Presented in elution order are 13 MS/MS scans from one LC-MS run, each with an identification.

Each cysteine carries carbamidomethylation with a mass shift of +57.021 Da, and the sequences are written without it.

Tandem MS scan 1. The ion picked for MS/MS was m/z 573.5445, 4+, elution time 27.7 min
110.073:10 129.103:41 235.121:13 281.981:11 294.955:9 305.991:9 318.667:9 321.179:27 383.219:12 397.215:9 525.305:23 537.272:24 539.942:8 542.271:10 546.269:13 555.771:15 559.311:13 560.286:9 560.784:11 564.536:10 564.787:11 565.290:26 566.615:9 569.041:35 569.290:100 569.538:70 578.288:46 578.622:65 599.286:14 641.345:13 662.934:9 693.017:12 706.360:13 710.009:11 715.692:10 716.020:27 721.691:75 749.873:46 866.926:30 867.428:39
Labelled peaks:
ion	m/z
H immonium	110.073
y1-H2O+	129.103
internal PH	235.121
y5++	321.179
b7++	397.215
y9++	555.771
b5+	559.311
parent-H2O++++	569.041
parent-NH3++++	569.290
parent-NH3++++ isotope	569.538
y15+++	578.288
y15+++ isotope	578.622
y10++	599.286
y5+	641.345
y12++	706.360
b19+++	715.692
y19+++	721.691
y13++	749.873
y15++	866.926
y15++ isotope	867.428
Rank 1: KSTLEPHSTLSPQEDHSNRK (90%)
Precursor error: +8.2 ppm | Protein's organism: Homo sapiens | Order taken from the database: S2-E5, P6-H7, T9-L10, P12-D15, H16-R19

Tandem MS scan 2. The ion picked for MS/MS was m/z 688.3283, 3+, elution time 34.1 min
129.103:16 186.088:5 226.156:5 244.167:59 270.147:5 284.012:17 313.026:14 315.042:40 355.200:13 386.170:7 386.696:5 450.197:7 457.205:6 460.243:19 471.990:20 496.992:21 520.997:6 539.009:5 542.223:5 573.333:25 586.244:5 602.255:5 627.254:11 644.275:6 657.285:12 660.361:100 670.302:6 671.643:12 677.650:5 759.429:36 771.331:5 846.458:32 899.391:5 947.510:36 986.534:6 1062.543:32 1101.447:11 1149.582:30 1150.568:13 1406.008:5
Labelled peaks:
ion	m/z
y1-H2O+	129.103
internal AN	186.088
y2-H2O+	226.156
y2+	244.167
y3-H2O+	355.200
y4+	460.243
y5+	573.333
y6+	660.361
y7+	759.429
y8+	846.458
y9+	947.510
y10+	1062.543
y11+	1149.582
Rank 1: [Carbamyl]-KANDEANQSDTSVSLSEPK (99%)
Precursor error: +8.7 ppm | Protein's organism: Homo sapiens | Order taken from the database: K1-Q8, S16-E17, P18-K19

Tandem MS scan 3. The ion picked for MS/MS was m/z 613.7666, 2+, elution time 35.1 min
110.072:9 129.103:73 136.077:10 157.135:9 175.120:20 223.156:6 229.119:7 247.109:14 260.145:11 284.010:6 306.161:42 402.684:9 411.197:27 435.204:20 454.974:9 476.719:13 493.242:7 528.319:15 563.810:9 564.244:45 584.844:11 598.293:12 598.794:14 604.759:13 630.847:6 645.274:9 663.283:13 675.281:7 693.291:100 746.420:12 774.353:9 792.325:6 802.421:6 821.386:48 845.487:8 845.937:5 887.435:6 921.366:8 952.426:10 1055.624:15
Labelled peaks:
ion	m/z
Y immonium	136.077
y1+	175.120
a2+	247.109
internal MK	260.145
y2+	306.161
y6-NH3++	402.684
y6++	411.197
y3+	435.204
y7++	476.719
y4+	564.244
parent-H2O++	604.759
b5-H2O+	645.274
b5+	663.283
y5-H2O+	675.281
y5+	693.291
b6+	792.325
y6+	821.386
b7+	921.366
y7+	952.426
Rank 1: [Gln->pyro-Glu]-QYMKEEEMR (99%)
Precursor error: +6.4 ppm | Protein's organism: Homo sapiens | Order taken from the database: Q1-Y2

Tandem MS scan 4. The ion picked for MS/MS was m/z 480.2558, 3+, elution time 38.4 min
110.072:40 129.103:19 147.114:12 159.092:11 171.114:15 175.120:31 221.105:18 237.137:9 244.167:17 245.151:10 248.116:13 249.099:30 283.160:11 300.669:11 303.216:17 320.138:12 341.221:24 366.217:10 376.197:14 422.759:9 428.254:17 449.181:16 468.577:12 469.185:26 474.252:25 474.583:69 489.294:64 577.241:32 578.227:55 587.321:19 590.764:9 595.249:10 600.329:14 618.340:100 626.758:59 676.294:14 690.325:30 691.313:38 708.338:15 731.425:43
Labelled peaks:
ion	m/z
H immonium	110.072
W immonium	159.092
y1+	175.120
y3++	245.151
b2-H2O+	248.116
b2-NH3+	249.099
y4-H2O++	300.669
y2+	303.216
b3-NH3+	320.138
y5++	366.217
y6++	422.759
b4-NH3+	449.181
parent-H2O+++	474.252
parent-NH3+++	474.583
y3+	489.294
b5-H2O+	577.241
b5-NH3+	578.227
y9++	587.321
b5+	595.249
y4-H2O+	600.329
y4+	618.340
b6-H2O+	690.325
b6-NH3+	691.313
b6+	708.338
y5+	731.425
Rank 1: QHAEELLEWKR (99%)
Precursor error: +6.3 ppm | Protein's organism: Homo sapiens | Order taken from the database: Q1-H2, A3-E5

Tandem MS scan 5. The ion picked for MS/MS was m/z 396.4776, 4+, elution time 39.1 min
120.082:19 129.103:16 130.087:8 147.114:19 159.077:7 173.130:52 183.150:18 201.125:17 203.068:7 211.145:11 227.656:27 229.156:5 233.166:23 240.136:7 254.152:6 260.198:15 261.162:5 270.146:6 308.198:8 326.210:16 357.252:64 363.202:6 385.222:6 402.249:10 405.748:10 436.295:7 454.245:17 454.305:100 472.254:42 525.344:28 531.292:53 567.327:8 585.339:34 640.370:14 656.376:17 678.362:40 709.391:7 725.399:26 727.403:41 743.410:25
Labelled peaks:
ion	m/z
b2-H2O++	120.082
y1-H2O+	129.103
y1-NH3+	130.087
y1+	147.114
internal AS	159.077
internal SL-CO	173.130
internal PL-CO	183.150
internal SL	201.125
internal SD	203.068
internal PL	211.145
y4++	227.656
b2-NH3+	240.136
y2+	260.198
internal PPL	308.198
y3+	357.252
b8-H2O++	363.202
b4+	385.222
y4-H2O+	436.295
b5-H2O+	454.245
y4+	454.305
b5+	472.254
y5+	525.344
b6-H2O+	567.327
b6+	585.339
y6+	640.370
b7+	656.376
y7-H2O+	709.391
b8-H2O+	725.399
y7+	727.403
b8+	743.410
Rank 1: KQAGSLASLSDAPPLK (99%)
Precursor error: +5.5 ppm | Protein's organism: Homo sapiens | Order taken from the database: K1-G4

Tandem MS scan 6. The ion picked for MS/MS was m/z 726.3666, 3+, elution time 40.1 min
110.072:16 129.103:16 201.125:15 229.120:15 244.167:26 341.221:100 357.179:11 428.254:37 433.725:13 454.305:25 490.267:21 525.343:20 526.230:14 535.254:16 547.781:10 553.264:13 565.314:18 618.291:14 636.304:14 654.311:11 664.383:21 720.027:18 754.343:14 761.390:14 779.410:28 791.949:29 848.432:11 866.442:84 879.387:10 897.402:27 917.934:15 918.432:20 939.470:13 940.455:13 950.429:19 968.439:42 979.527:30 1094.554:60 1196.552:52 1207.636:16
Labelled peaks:
ion	m/z
H immonium	110.072
y1-H2O+	129.103
internal LS	201.125
internal LD	229.120
y2+	244.167
y3+	341.221
b3+	357.179
y4+	428.254
y8++	433.725
y9++	490.267
y10++	547.781
y5+	565.314
y6+	664.383
y15++	761.390
y7+	779.410
y8-H2O+	848.432
y8+	866.442
y19++	939.470
y9+	979.527
y10+	1094.554
y11+	1207.636
Rank 1: [Acetyl]-EKGPTTGEGALDLSDVHSPPK (99%)
Precursor error: +6.0 ppm | Protein's organism: Homo sapiens | Order taken from the database: E1-K2, P4-T6, G7-A10, P20-K21

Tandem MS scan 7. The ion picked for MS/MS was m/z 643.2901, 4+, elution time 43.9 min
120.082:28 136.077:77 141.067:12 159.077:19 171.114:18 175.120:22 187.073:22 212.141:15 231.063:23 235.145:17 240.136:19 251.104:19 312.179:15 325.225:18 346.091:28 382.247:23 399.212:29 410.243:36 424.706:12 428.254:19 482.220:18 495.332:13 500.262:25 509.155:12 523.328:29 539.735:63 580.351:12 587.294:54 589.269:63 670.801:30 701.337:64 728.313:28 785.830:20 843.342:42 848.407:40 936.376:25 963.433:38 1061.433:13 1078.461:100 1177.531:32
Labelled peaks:
ion	m/z
F immonium	120.082
Y immonium	136.077
internal GT-H2O	141.067
internal GT	159.077
b2+	171.114
y1+	175.120
internal GE	187.073
internal DD	231.063
b3-H2O+	240.136
y2+	312.179
internal DDD	346.091
y3+	399.212
b5-H2O+	410.243
y7++	424.706
b5+	428.254
y8++	482.220
y4+	500.262
internal DDDY	509.155
b6-H2O+	523.328
y9++	539.735
b7-H2O+	580.351
y5+	587.294
y10++	589.269
y11++	670.801
y6+	701.337
y12++	728.313
y13++	785.830
y14++	843.342
y7+	848.407
y16++	936.376
y8+	963.433
y9-NH3+	1061.433
y9+	1078.461
y10+	1177.531
Rank 1: IGSLGLGTGEDDDYVDDFNSTSHR (99%)
Precursor error: +4.2 ppm | Protein's organism: Homo sapiens | Order taken from the database: I1-G2, S3-G5, L6-T8, G9-E10

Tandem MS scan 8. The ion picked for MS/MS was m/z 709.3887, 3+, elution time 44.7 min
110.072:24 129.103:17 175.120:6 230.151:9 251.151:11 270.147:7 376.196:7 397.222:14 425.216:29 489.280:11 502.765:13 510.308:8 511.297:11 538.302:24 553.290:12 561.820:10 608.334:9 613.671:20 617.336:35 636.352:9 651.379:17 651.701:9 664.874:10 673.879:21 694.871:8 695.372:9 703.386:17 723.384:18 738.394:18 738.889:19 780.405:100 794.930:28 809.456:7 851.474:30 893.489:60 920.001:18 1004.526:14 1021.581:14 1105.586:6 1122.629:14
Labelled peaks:
ion	m/z
H immonium	110.072
y1+	175.120
internal TK	230.151
internal LH	251.151
b3-H2O+	270.147
y3+	376.196
a4+	397.222
b4+	425.216
y4+	489.280
b9++	502.765
a5+	510.308
y9++	511.297
b5+	538.302
b10++	553.290
y10++	561.820
b11-H2O++	608.334
y16+++	613.671
b11++	617.336
y5+	636.352
b12-H2O++	664.874
b12++	673.879
y12++	694.871
y12++ isotope	695.372
parent-H2O+++	703.386
y6+	723.384
y13++	738.394
y7+	780.405
y14++	794.930
y15++	851.474
y8+	893.489
y16++	920.001
b9+	1004.526
y9+	1021.581
y10+	1122.629
Rank 1: SSLHLLSHETKIGSFLSNR (99%)
Precursor error: +7.6 ppm | Protein's organism: Homo sapiens | Order taken from the database: S1-L3, H8-E9, S17-N18

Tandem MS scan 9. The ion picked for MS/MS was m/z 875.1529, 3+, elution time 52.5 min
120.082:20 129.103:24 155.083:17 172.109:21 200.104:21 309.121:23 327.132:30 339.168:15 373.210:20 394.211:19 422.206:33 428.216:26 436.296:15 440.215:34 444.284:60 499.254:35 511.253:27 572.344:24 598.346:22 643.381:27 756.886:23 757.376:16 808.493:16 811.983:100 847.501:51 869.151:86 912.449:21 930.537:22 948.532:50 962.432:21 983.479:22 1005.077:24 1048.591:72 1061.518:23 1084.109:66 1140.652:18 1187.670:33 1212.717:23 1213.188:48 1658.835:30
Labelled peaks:
ion	m/z
y1-H2O+	129.103
a2+	172.109
b2+	200.104
b4-NH3+	327.132
internal PPLK	436.296
b5-NH3+	440.215
y4+	444.284
b6-NH3+	511.253
y6+	572.344
y7+	643.381
y17++	811.983
y18++	847.501
parent-H2O+++	869.151
b10-H2O+	912.449
y10+	930.537
y20++	948.532
b11-H2O+	983.479
y21++	1005.077
y22++	1048.591
y23++	1084.109
y24++	1140.652
y13+	1187.670
Rank 1: QAGSLASLSDAPPLKSGLSSLAGAPSLK (90%)
Precursor error: +5.3 ppm | Protein's organism: Homo sapiens | Order taken from the database: Q1-A2, G3-S4, S9-D10, P12-K15, S16-L18, S19-L21, G23-A24, P25-K28

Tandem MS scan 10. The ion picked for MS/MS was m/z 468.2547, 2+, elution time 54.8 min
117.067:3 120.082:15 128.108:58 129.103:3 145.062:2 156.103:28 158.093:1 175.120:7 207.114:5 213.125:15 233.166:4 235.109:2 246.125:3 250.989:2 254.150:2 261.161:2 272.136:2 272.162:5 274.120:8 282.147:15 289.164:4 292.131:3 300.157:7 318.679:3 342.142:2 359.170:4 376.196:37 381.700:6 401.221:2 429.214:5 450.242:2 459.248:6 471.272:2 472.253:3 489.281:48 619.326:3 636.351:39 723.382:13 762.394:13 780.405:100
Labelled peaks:
ion	m/z
internal GS-CO	117.067
F immonium	120.082
a1+	128.108
internal GS	145.062
b1+	156.103
y1-NH3+	158.093
y1+	175.120
internal SF-CO	207.114
b2+	213.125
internal FL-CO	233.166
internal SF	235.109
internal FL	261.161
y2-NH3+	272.136
a3+	272.162
internal GSF-H2O	274.120
b3-H2O+	282.147
y2+	289.164
internal GSF	292.131
b3+	300.157
y5++	318.679
y3-NH3+	359.170
y3+	376.196
y7-H2O++	381.700
b4-H2O+	429.214
parent-H2O++	459.248
y4-H2O+	471.272
y4-NH3+	472.253
y4+	489.281
y5-NH3+	619.326
y5+	636.351
y6+	723.382
y7-H2O+	762.394
y7+	780.405
Rank 1: [Acetyl]-IGSFLSNR (99%)
Precursor error: +8.1 ppm | Protein's organism: Homo sapiens | Order taken from the database: none

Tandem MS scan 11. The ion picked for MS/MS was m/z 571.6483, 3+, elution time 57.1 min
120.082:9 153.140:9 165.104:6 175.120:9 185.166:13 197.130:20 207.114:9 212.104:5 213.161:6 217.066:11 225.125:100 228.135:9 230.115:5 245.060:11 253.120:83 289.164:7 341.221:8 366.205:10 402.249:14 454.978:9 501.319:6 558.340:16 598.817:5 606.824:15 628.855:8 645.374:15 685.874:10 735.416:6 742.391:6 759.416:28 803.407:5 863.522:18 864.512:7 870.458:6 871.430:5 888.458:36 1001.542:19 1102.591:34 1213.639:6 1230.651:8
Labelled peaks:
ion	m/z
y1+	175.120
internal LV-CO	185.166
internal QT-H2O	212.104
internal LV	213.161
internal VQ	228.135
internal QT	230.115
b2-H2O+	253.120
y2+	289.164
internal LVQ	341.221
b3-H2O+	366.205
y3+	402.249
y4+	501.319
y5+	558.340
y11-H2O++	606.824
y6+	645.374
y7-NH3+	742.391
y7+	759.416
y8-NH3+	871.430
y8+	888.458
y9+	1001.542
y10+	1102.591
y11+	1230.651
Rank 1: [Acetyl]-DLLVQTLENSGVLNR (99%)
Precursor error: +7.4 ppm | Protein's organism: Homo sapiens | Order taken from the database: D1-V4

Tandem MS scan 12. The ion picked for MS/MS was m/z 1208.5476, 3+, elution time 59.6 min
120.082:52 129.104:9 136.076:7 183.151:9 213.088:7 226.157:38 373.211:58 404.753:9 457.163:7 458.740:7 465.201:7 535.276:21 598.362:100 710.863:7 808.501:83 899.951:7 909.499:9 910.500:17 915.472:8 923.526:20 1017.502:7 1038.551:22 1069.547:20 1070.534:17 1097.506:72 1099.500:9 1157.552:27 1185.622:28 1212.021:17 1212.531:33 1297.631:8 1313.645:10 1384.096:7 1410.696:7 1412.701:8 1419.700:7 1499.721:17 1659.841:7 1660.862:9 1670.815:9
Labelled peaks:
ion	m/z
F immonium	120.082
y1-H2O+	129.104
internal PD	213.088
internal PK	226.157
y3+	373.211
y7++	404.753
internal PDED	457.163
y5+	598.362
y7+	808.501
y8+	923.526
y9+	1038.551
y10+	1185.622
y21++	1212.021
y21++ isotope	1212.531
Rank 1: [Acetyl]-TLDGKDKAGLCPDEDDMEGDSFFDDPIPKPEK (90%)
Precursor error: +6.7 ppm | Protein's organism: Homo sapiens | Order taken from the database: T1-C11, P12-F22, P26-I27, P28-K29, P30-K32

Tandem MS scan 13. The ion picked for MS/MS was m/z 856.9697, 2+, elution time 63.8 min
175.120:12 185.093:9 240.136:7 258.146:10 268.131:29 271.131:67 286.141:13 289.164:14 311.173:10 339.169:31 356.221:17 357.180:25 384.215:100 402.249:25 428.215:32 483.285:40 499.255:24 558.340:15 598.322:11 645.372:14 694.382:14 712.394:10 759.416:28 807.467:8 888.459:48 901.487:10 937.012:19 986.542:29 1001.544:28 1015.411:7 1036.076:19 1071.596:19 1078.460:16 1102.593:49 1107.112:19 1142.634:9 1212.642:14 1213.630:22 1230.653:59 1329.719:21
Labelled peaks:
ion	m/z
y1+	175.120
b2+	271.131
y2+	289.164
internal LEN-H2O	339.169
a3+	356.221
internal LEN	357.180
b3+	384.215
y3+	402.249
b4+	483.285
y5+	558.340
y6+	645.372
b6-H2O+	694.382
b6+	712.394
y7+	759.416
b7-H2O+	807.467
y8+	888.459
y9+	1001.544
y10+	1102.593
y11-H2O+	1212.642
y11-NH3+	1213.630
y11+	1230.653
y12+	1329.719
Rank 1: [Acetyl]-DLLVQTLENSGVLNR (99%)
Precursor error: +8.4 ppm | Protein's organism: Homo sapiens | Order taken from the database: D1-L2, G11-V12

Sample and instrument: Sample source (organism): Homo sapiens. Peptides were produced with trypsin as the protease. Fragmentation: HCD.